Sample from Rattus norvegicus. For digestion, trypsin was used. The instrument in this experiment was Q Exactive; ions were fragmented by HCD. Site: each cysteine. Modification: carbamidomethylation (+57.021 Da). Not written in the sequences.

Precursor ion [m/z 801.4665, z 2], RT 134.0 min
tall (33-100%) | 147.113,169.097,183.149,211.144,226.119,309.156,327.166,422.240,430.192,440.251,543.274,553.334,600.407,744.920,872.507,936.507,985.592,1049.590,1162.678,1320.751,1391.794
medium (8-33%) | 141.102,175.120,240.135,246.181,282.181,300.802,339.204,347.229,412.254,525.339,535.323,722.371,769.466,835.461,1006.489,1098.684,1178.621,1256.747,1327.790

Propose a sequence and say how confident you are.
IPAGTILTLDM(+15.99)LTVK
Est. probability: 99%

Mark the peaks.
141.102 [internal-PA-28], 147.113 [y1], 169.097 [internal-PA], 183.149 [a2], 211.144 [b2], 226.119 [internal-PAG], 246.181 [y2], 282.181 [b3], 327.166 [internal-PAGT], 339.204 [b4], 347.229 [y3], 412.254 [a5], 422.240 [b5-18], 440.251 [b5], 525.339 [a6], 535.323 [b6-18], 553.334 [b6], 722.371 [y6], 744.920 [y14^2], 769.466 [precursor-64^2], 835.461 [y7], 872.507 [y8-64], 936.507 [y8], 985.592 [y9-64], 1049.590 [y9], 1098.684 [y10-64], 1162.678 [y10], 1256.747 [y12-64], 1320.751 [y12], 1327.790 [y13-64]